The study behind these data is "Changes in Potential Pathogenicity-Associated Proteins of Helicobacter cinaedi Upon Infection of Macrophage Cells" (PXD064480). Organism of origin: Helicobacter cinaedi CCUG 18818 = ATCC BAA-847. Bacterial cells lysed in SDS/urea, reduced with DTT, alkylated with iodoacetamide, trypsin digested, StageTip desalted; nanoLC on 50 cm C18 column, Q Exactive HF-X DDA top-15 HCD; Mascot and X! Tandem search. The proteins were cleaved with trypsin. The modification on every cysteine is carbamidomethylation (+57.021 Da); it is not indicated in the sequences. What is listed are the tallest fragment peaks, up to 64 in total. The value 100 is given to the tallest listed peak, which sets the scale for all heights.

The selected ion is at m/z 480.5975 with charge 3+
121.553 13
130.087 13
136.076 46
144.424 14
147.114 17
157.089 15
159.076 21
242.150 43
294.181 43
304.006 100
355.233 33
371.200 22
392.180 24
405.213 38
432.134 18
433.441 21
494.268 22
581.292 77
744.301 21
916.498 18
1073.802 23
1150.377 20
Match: IQIVEYLSAEFK (0.99)
Modified residues: none | Elemental formula: C68H106N14O20 | Precursor error: -0.1 ppm | Intensity explained: 54% | Cleavages seen: 5 of 11 | Order taken from the database: I1-Q2, V4-L7, S8-E10
Labelled peaks: 147.114 y1; 294.181 y2; 581.292 y5; 242.150 b2; 355.233 b3; 130.087 y1-NH3; 405.213 y3-H2O; 159.076 internal-SA; 392.180 internal-VEY; 136.076 imm Y